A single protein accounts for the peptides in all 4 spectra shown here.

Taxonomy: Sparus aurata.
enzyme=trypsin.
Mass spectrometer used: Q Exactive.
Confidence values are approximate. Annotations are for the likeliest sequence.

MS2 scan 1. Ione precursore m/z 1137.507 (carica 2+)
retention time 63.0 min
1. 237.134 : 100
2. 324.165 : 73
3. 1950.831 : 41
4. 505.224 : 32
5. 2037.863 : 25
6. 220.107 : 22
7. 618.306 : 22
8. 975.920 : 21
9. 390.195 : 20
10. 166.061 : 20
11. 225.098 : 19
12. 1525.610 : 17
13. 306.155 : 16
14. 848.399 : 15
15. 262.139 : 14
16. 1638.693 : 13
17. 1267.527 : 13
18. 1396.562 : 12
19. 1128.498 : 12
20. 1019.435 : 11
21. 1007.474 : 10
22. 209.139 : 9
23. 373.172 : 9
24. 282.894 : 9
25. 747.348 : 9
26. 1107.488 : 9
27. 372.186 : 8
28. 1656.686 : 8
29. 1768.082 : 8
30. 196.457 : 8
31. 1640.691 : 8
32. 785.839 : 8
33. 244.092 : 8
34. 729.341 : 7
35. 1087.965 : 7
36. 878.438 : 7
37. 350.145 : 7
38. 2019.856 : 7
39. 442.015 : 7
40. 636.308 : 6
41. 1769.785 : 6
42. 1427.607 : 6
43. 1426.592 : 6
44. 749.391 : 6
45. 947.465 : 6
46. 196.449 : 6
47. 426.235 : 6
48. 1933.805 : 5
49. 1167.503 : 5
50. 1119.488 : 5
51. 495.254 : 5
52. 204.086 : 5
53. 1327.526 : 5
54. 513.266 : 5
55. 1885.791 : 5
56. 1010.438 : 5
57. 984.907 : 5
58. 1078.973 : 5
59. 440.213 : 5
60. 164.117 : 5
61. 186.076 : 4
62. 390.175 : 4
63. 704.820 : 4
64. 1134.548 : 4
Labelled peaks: 209.139 is a2 | 225.098 is internal HS | 237.134 is b2 | 244.092 is internal DQ | 262.139 is y2 | 306.155 is b3-H2O | 324.165 is b3 | 372.186 is y3-H2O | 373.172 is y3-NH3 | 390.195 is y3 | 426.235 is internal PSGAL | 505.224 is y4 | 618.306 is y5 | 636.308 is b7 | 729.341 is y6-H2O | 747.348 is y6 | 749.391 is b8 | 848.399 is y7 | 878.438 is b9 | 947.465 is y8 | 975.920 is y17++ | 1007.474 is b10 | 1010.438 is y18-H2O++ | 1019.435 is y18++ | 1087.965 is y19++ | 1107.488 is y9 | 1128.498 is precursor-H2O++ | 1167.503 is b11 | 1267.527 is y10 | 1327.526 is b12 | 1396.562 is y11 | 1426.592 is b13 | 1427.607 is b13 13C | 1525.610 is y12 | 1638.693 is y13 | 1656.686 is b15 | 1769.785 is b16 | 1933.805 is y17-NH3 | 1950.831 is y17 | 2019.856 is y18-H2O | 2037.863 is y18
Ranking:
1. VHSPSGALEEC[Carbamidomethyl]C[Carbamidomethyl]VTEIDQDK, 99%

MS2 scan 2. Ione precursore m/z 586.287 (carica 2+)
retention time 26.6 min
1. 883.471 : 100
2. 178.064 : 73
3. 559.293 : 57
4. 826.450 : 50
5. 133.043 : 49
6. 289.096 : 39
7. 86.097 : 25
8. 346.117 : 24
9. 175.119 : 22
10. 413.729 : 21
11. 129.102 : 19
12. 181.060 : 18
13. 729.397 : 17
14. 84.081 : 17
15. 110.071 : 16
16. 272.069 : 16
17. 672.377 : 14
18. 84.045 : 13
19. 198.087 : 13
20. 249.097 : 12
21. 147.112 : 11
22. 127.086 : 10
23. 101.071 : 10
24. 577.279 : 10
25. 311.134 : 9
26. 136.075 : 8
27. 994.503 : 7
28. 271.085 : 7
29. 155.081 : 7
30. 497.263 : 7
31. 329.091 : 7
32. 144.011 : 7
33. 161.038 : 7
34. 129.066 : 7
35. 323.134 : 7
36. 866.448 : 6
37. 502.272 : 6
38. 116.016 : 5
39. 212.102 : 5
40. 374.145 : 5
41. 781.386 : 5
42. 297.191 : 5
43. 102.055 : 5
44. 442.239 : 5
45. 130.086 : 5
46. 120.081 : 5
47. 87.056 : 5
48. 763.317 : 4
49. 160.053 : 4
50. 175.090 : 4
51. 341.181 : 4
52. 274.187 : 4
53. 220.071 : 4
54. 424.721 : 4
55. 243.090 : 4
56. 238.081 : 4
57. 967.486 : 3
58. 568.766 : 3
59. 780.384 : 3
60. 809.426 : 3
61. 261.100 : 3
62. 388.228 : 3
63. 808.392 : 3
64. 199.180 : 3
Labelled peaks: 84.045 is imm. Q-NH3 | 86.097 is imm. L/I | 87.056 is imm. N | 101.071 is imm. Q | 127.086 is internal GP-CO | 133.043 is a1 | 155.081 is internal GP | 175.119 is y1 | 212.102 is internal GPG | 261.100 is a2 | 271.085 is b2-H2O | 272.069 is b2-NH3 | 274.187 is y2 | 289.096 is b2 | 329.091 is b3-NH3 | 346.117 is b3 | 388.228 is y3 | 413.729 is y8++ | 442.239 is y9++ | 502.272 is y4 | 559.293 is y5 | 577.279 is precursor-H2O++ | 672.377 is y6 | 729.397 is y7 | 809.426 is y8-NH3 | 826.450 is y8 | 866.448 is y9-NH3 | 883.471 is y9 | 994.503 is y10-NH3
Ranking:
1. C[Carbamidomethyl]QGPGLGNNVR, 99%

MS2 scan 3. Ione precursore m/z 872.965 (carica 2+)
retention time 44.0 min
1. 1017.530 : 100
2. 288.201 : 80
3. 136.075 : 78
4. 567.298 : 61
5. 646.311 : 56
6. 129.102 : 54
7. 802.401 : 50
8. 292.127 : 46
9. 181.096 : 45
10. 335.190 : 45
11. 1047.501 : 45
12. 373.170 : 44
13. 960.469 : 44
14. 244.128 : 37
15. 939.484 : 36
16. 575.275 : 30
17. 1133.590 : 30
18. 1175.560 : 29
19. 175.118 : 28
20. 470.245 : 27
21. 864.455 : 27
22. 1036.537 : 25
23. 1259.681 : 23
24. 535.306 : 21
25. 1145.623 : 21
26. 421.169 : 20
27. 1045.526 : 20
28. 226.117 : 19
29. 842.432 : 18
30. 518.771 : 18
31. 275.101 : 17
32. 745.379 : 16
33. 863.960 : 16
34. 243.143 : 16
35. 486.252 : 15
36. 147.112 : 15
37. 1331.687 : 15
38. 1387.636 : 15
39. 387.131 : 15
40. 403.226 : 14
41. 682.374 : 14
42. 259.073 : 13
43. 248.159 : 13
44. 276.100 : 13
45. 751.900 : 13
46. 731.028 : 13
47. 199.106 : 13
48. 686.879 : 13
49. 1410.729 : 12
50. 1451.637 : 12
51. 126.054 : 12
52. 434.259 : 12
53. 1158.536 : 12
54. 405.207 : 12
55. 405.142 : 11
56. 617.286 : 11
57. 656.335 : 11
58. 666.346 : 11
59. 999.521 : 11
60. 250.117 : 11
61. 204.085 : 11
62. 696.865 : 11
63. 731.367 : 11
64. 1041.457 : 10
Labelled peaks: 129.102 is y1-H2O | 147.112 is y1 | 226.117 is b3-H2O | 244.128 is b3 | 248.159 is y2 | 335.190 is y3 | 373.170 is b4 | 434.259 is y4 | 486.252 is b5 | 535.306 is y5 | 656.335 is b12++ | 682.374 is y6 | 686.879 is y12++ | 696.865 is b13-H2O++ | 802.401 is y7-NH3 | 863.960 is precursor-H2O++ | 864.455 is precursor-H2O++ 13C | 999.521 is y9-H2O | 1017.530 is y9 | 1145.623 is y10 | 1410.729 is b13
Ranking:
1. SGVELNKPTHFTVSTK, 99%
Likely co-fragmented peptide: YQEM[Oxidation]QSSAGVAGDDLR, charge 2, m/z 871.89; its peaks: 175.118 is y1 | 288.201 is y2 | 292.127 is b2 | 403.226 is y3 | 421.169 is b3 | 575.275 is y5 | 646.311 is y6 | 745.379 is y7 | 960.469 is y10 | 1047.501 is y11 | 1175.560 is y12 | 1451.637 is y14

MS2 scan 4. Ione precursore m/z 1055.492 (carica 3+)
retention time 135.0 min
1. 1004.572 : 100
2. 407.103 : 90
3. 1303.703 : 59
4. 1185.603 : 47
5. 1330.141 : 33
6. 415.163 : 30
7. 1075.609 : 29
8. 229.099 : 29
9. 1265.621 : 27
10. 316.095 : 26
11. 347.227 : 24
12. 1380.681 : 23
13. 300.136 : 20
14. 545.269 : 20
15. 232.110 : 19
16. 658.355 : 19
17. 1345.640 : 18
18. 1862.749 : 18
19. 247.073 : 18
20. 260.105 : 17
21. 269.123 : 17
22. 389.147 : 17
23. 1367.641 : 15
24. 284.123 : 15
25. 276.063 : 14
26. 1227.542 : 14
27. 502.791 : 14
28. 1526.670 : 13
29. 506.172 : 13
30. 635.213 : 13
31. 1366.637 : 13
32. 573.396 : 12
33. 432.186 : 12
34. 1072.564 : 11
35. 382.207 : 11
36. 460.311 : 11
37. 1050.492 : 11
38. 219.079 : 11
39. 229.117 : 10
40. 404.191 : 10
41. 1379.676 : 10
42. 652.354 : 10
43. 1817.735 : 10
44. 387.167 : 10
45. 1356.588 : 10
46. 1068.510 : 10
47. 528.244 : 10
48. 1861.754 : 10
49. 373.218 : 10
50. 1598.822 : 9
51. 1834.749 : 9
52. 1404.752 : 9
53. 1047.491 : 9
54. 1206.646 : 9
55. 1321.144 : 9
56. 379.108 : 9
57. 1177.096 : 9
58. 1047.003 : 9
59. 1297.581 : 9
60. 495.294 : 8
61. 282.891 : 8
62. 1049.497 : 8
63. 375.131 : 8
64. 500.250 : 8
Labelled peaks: 219.079 is a2 | 229.099 is internal PM | 229.117 is internal VE | 232.110 is internal C[Carbamidomethyl]V-CO | 247.073 is b2 | 260.105 is internal C[Carbamidomethyl]V | 269.123 is internal PGN | 276.063 is internal DC[Carbamidomethyl] | 284.123 is internal PEG | 300.136 is internal PMA | 347.227 is y3 | 375.131 is internal DC[Carbamidomethyl]V | 379.108 is a3 | 389.147 is internal C[Carbamidomethyl]VE | 407.103 is b3 | 432.186 is internal PGNY | 460.311 is y4 | 502.791 is y9++ | 506.172 is b4 | 545.269 is internal PGNYL | 573.396 is y5 | 635.213 is b5 | 652.354 is y12++ | 658.355 is internal PGNYLI | 1004.572 is y9 | 1072.564 is y19++ | 1075.609 is y10 | 1177.096 is y21-NH3++ | 1185.603 is y21++ | 1206.646 is y11 | 1265.621 is y22++ | 1303.703 is y12 | 1321.144 is y23-H2O++ | 1330.141 is y23++ | 1379.676 is y24++ | 1404.752 is y13 | 1861.754 is b15 | 1862.749 is b15 13C
Ranking:
1. MDC[Carbamidomethyl]VEC[Carbamidomethyl]PEGYRVTYTPMAPGNYLISIK, 99%

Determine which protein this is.
Filamin A (flna, A0A671TIY6).